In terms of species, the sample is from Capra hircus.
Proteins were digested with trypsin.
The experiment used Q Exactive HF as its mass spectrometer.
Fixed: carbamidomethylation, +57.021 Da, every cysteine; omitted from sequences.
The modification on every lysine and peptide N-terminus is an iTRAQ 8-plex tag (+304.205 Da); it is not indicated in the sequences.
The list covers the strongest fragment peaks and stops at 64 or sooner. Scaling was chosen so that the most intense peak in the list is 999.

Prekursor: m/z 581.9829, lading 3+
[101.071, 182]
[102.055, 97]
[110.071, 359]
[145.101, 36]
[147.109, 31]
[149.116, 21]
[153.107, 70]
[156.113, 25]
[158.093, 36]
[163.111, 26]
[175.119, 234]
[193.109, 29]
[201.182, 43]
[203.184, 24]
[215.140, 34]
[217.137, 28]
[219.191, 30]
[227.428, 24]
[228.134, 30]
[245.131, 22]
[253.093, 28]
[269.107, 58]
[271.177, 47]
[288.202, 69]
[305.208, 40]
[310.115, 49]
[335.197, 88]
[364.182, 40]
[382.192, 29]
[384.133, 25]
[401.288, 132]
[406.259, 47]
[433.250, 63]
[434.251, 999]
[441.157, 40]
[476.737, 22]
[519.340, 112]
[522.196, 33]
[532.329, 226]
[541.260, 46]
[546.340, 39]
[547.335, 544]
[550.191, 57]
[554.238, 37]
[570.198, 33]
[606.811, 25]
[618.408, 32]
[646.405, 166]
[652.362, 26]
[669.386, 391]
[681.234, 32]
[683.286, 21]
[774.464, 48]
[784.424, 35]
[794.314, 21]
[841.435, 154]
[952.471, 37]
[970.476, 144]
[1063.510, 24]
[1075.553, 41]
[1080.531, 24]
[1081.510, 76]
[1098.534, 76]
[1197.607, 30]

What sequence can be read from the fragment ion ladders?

A precursor at m/z 581.9829 with charge 3+ means a neutral mass of 1742.927 Da.

y ions read from the C-terminal end; the starting point is water plus a proton (19.018):
y1 175.119: +156.101 = R
y2 288.202: +113.083 = L/I
y3 401.288: +113.086 = L/I
y4 532.329: +131.041 = M
y5 669.386: +137.057 = H
y6 784.424: +115.038 = D
y7 841.435: +57.011 = G
y8 970.476: +129.041 = E
y9 1098.534: +128.058 = Q
y10 1197.607: +99.073 = V
The whole peptide (MH+) lies 546.33 above the last y ion, matching tentatively E + L/I, after taking off the terminal +304.21, order unknown

b series | from N-terminus | start H+ (1.007):
b1 434.251: +433.244 = E with the terminal +304.21
b2 547.335: +113.084 = L/I
b3 646.405: +99.070 = V
b4 774.464: +128.059 = Q
b 1075.553: +301.089 = tentatively D + W, order unknown

The match is the peptide EIVQEGDHMIIR. Its calculated mass is 1742.929 Da. The steps do not tell L from I, so the letters chosen there are not shown by the ladders.

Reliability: high
Fragment matches: {"Q immonium": 101.071, "E immonium": 102.055, "H immonium": 110.071, "y1-NH3": 158.093, "y1": 175.119, "internal-MI-CO": 217.137, "internal-VQ": 228.134, "internal-MI": 245.131, "internal-DH": 253.093, "internal-HM": 269.107, "y2-NH3": 271.177, "y2": 288.202, "internal-GDH": 310.115, "y5(2+)": 335.197, "internal-HMI": 382.192, "internal-DHM": 384.133, "y3": 401.288, "a1": 406.259, "b1": 434.251, "internal-GDHM": 441.157, "y8-H2O(2+)": 476.737, "a2": 519.340, "y4": 532.329, "y9-NH3(2+)": 541.260, "b2": 547.335, "b8(2+)": 606.811, "a3": 618.408, "b3": 646.405, "y5-NH3": 652.362, "y5": 669.386, "b4": 774.464, "y6": 784.424, "y7": 841.435, "y8-H2O": 952.471, "y8": 970.476, "b7": 1075.553, "y9-H2O": 1080.531, "y9-NH3": 1081.510, "y9": 1098.534, "y10": 1197.607}